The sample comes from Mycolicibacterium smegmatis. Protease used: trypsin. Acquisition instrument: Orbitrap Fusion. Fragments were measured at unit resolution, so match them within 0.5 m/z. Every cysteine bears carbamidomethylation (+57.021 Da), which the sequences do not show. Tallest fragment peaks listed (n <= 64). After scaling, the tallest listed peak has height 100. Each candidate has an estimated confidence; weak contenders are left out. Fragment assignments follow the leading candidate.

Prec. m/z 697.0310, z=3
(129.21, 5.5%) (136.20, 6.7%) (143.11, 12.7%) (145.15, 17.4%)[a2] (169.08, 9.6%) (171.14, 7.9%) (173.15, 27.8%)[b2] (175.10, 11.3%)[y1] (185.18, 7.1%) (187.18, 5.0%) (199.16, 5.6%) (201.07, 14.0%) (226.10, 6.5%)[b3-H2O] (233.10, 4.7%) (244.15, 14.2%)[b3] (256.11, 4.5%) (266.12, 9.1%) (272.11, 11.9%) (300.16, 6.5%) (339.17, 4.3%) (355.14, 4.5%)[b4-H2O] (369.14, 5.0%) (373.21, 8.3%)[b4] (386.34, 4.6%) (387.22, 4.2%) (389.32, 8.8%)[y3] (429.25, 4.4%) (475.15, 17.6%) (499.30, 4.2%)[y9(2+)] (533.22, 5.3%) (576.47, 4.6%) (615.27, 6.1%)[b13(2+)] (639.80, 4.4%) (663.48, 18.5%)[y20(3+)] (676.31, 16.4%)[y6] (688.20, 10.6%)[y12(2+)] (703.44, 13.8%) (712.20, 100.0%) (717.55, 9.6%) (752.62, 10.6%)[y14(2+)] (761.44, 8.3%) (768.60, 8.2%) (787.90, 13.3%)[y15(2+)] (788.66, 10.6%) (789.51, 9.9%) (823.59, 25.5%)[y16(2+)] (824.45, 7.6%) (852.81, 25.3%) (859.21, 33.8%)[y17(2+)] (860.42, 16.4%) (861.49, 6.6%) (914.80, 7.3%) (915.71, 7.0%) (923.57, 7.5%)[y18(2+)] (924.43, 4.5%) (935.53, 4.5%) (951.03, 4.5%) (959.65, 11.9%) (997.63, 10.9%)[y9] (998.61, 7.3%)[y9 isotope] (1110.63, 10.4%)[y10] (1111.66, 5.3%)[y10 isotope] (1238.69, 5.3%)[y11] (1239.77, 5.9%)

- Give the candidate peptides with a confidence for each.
  TAAEAAAAGHQLHAITADITR (firm, 99%)

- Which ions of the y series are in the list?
  y1, y3, y6, y9, y10, y11, y12, y14, y15, y16, y17, y18 and y20.

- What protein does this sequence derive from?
  Sorbitol utilization protein SOU2 (MSMEG_3604, A0QYB9), residues 51 to 71.